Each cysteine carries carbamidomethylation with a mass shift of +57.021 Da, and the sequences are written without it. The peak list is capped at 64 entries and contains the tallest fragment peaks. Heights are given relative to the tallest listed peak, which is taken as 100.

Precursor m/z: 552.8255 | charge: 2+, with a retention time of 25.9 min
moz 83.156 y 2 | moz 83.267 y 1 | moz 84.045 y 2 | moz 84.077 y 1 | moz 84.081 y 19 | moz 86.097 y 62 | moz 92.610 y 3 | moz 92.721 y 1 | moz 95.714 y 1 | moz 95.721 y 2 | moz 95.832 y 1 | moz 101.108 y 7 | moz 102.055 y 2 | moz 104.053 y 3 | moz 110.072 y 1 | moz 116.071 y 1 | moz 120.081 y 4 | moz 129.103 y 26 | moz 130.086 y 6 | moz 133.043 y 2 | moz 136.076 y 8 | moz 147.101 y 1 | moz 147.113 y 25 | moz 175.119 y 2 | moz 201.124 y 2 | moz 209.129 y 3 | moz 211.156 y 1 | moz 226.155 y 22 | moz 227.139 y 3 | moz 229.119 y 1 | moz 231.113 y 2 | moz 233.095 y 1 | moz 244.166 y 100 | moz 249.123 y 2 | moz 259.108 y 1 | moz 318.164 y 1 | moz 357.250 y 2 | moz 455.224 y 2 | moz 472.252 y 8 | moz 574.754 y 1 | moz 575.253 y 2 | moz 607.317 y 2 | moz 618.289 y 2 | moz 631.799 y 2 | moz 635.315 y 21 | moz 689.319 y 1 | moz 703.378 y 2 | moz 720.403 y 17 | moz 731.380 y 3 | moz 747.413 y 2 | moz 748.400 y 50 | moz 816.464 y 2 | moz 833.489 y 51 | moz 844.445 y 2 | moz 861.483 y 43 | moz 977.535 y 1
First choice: RVSEYLIPK
ID confidence: 0.99
Formula: C51H85N13O14
Mass error: +2.3 ppm
Precursor neutral mass: 1103.636 Da
Fragment matches:
244.166: y2
86.097: immonium L/I
833.489: a7
748.400: b6
861.483: b7
129.103: y1-H2O
147.113: y1
226.155: y2-H2O
635.315: b5
84.081: immonium K-NH3
720.403: a6
136.076: immonium Y
472.252: b4
101.108: immonium K
130.086: y1-NH3
227.139: y2-NH3
731.380: b6-NH3
84.045: immonium E-H2O
618.289: b5-NH3
357.250: y3
102.055: immonium E
455.224: b4-NH3
607.317: a5
318.164: b5 2+

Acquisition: Digestion enzyme: trypsin. Note that fragmentation was by HCD.